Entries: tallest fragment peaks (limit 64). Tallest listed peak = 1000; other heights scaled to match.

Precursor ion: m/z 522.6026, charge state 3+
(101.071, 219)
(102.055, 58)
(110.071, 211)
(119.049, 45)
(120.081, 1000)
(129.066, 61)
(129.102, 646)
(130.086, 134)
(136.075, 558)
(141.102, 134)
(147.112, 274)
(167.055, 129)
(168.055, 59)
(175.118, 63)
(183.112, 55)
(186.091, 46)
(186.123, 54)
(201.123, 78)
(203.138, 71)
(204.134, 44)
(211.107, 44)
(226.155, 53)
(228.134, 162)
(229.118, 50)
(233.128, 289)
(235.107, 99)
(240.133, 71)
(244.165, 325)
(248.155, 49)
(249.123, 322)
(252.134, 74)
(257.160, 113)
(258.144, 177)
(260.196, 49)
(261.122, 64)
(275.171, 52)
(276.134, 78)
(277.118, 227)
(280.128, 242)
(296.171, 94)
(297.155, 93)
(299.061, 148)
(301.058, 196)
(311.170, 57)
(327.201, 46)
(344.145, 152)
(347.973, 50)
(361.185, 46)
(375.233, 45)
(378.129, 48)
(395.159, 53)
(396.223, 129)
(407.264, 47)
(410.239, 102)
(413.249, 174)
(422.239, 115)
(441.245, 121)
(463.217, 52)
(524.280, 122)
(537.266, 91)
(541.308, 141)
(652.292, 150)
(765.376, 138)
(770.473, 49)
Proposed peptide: [+57.0215]-QKVQPYLDDFQK, probability 70%
Neutral mass: 1564.786 Da
Matched peaks:
| m/z | ion |
|---|---|
| 101.071 | imm(Q) |
| 120.081 | imm(F) |
| 129.102 | y1-H2O |
| 130.086 | y1-NH3 |
| 136.075 | imm(Y) |
| 147.112 | y1 |
| 257.160 | y2-H2O |
| 258.144 | y2-NH3 |
| 275.171 | y2 |
| 296.171 | b2-H2O |
| 297.155 | b2-NH3 |
| 311.170 | b5-NH3^2+ |
| 344.145 | internal LDD |
| 378.129 | internal DDF |
| 396.223 | b3-NH3 |
| 413.249 | b3 |
| 422.239 | y3 |
| 524.280 | b4-NH3 |
| 537.266 | y4 |
| 541.308 | b4 |
| 652.292 | y5 |
| 765.376 | y6 |

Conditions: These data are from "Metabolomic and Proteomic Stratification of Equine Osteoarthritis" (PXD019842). Sampled organism(s): Equus caballus. Synovial fluid from horses with varying osteoarthritis severity was analysed by label-free proteomics, both native and after ProteoMiner depletion. The study aims to find protein markers that stratify osteoarthritis severity. Experimental condition: material: synovial fluid; extract: ProteoMiner depleted. Protein cleavage by trypsin. Tandem mass spectra were obtained on Q Exactive.